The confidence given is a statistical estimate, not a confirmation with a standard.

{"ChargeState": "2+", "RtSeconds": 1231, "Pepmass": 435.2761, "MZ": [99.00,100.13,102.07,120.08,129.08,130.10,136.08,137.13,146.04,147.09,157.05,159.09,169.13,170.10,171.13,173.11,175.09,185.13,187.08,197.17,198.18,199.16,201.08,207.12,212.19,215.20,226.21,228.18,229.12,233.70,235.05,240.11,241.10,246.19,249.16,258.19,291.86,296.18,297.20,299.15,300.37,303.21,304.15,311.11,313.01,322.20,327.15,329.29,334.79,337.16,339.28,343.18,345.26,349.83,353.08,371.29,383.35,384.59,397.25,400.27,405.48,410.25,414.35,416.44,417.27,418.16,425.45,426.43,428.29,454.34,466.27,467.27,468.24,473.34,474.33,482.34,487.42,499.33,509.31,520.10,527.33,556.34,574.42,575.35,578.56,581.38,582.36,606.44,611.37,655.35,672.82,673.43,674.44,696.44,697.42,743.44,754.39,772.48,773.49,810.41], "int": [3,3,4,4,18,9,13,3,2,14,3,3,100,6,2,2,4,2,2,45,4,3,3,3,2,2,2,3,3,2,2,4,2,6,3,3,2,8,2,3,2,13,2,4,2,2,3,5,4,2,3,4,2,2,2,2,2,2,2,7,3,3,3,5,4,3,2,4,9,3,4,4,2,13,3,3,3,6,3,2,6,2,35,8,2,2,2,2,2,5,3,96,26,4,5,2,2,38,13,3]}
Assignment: PVVTGLGVK (confidence 99%)
PTMs: none
Error: -0.6 ppm
Intensity explained: 63%
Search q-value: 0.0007
Source protein: Cellulosome anchoring protein cohesin region (Ccel_0728, B8I7V0)
Protein positions: 1402-1410
Protein's organism: Ruminiclostridium cellulolyticum
Precursor neutral mass: 868.538 Da
Termini: one end was not made by the enzyme
Explained peaks: 147.09 -> y1; 246.19 -> y2; 303.21 -> y3; 473.34 -> y5; 574.42 -> y6; 673.43 -> y7; 772.48 -> y8; 197.17 -> b2; 296.18 -> b3; 397.25 -> b4; 454.34 -> b5; 129.08 -> y1-H2O; 556.34 -> y6-H2O; 606.44 -> b7-H2O; 169.13 -> a2; 474.33 -> y5 isotope; 575.35 -> y6 isotope; 674.44 -> y7 isotope; 773.49 -> y8 isotope

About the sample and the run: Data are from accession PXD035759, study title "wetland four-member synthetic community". Sample details: organism: Ruminiclostridium cellulolyticum + Desulfovibrio vulgaris + Methanospirillum hungatei + Methanosaeta concilii; strain: H10 + Hildenborough + JF-1 + GP6; material: cells (quad-culture cell pellet); medium: modified VM medium with 10 g/L cellulose. The digestion used trypsin. Setup: LTQ Orbitrap Elite, HCD. Expect fragment mass errors of up to 0.5 m/z.